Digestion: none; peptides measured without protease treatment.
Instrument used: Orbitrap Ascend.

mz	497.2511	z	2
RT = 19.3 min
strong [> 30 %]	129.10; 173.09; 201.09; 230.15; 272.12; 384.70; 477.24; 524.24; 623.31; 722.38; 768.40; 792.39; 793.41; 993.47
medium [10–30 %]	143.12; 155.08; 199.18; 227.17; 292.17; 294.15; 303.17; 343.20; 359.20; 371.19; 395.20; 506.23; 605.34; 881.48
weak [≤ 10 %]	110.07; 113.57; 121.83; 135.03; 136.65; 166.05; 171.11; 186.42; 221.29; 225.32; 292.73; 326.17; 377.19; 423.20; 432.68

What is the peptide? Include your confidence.
- AEAVVETKM[Oxidation]: near certain, 99%

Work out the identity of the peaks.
{"623.31": "y5", "201.09": "b2", "272.12": "b3", "793.41": "y7", "173.09": "a2", "230.15": "y2-CH4SO", "722.38": "y6", "524.24": "y4", "294.15": "y2", "506.23": "y4-H2O", "395.20": "y3", "143.12": "internal AV-CO", "371.19": "b4", "343.20": "a4", "359.20": "internal ETK", "171.11": "internal AV", "166.05": "y1", "377.19": "y3-H2O"}

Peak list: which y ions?
y1, y2, y3, y4, y5, y6 and y7.

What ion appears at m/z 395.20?
The peak at m/z 395.20 is assigned to y3, which represents the last 3 residues (TKM), charge 1+.

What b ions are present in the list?
b2, b3 and b4.

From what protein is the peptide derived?
Peptidyl-glycine alpha-amidating monooxygenase (PAM, P19021), residues 830 to 838.